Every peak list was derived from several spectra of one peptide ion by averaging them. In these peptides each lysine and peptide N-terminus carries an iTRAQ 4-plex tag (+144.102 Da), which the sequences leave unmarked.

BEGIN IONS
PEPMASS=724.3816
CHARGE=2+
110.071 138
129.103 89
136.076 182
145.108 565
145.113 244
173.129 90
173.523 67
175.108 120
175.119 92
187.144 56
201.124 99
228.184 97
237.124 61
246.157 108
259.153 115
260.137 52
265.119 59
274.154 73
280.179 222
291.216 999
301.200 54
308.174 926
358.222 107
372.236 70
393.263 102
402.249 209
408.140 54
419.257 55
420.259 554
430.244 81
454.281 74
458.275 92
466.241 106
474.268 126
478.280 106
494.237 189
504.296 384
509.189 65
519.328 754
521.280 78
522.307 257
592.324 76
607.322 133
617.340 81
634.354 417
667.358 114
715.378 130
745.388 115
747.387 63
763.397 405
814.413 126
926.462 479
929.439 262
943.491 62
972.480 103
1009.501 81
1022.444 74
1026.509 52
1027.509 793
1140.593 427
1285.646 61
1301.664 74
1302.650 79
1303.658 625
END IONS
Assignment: YITYEDVEK
Est. probability: 99%
Next best: none found
Modifications: only the fixed ones
Cleavages seen: 8 of 8
Order taken from the database: none
Annotated peaks:
291.216 → y1
308.174 → b1
1027.509 → y7
519.328 → y3
145.108 → intact tag
420.259 → y2
926.462 → y6
1140.593 → y8
634.354 → y4
763.397 → y5
504.296 → b3-H2O
929.439 → b6
522.307 → b3
280.179 → a1
402.249 → y2-H2O
136.076 → imm Y
715.378 → p-H2O++
814.413 → b5
745.388 → y5-H2O
667.358 → b4-H2O
393.263 → a2
1009.501 → y7-H2O
509.189 → int. TYED
237.124 → int. TY-CO
265.119 → int. TY
408.140 → int. YED

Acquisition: The sample was prepared from Plasmodium falciparum. These are HCD spectra.